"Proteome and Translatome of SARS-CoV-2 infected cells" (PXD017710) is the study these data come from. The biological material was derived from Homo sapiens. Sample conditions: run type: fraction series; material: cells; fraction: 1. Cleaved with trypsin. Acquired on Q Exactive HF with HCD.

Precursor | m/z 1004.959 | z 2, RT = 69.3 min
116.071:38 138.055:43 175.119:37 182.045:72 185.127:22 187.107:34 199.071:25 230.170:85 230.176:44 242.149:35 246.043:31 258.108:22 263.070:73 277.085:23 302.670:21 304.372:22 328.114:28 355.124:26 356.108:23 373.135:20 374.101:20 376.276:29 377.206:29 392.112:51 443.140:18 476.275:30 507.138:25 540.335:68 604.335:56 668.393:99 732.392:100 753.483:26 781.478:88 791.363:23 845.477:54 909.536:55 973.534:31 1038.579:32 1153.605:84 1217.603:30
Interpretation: [TMT6plex]-M[Oxidation]VQQLQEDVDM[Oxidation]EDAP
Certainty: confident
Monoisotopic mass: 2007.8968 Da | Explained intensity: 63% | Cleavages seen: 9 of 14 | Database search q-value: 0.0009 | From protein: Probable ribosome biogenesis protein RLP24 (RSL24D1, Q9UHA3) | Residues: 149-163 | Taxon: Homo sapiens | Order not fixed by the main ion series: E7-D8, V9-D13
Annotated peaks: {"y1": 116.071, "y2": 187.107, "intact tag": 230.170, "internal-QED-H2O": 355.124, "internal-QED": 373.135, "internal-DM[Oxidation]E-H2O": 374.101, "b1": 377.206, "internal-DM[Oxidation]E": 392.112, "b2": 476.275, "internal-DM[Oxidation]ED": 507.138, "b3-CH4SO": 540.335, "b3": 604.335, "b4-CH4SO": 668.393, "b4": 732.392, "b5-CH4SO": 781.478, "b5": 845.477, "b6-CH4SO": 909.536, "b6": 973.534, "b7-CH4SO": 1038.579, "b8-CH4SO": 1153.605, "b8": 1217.603}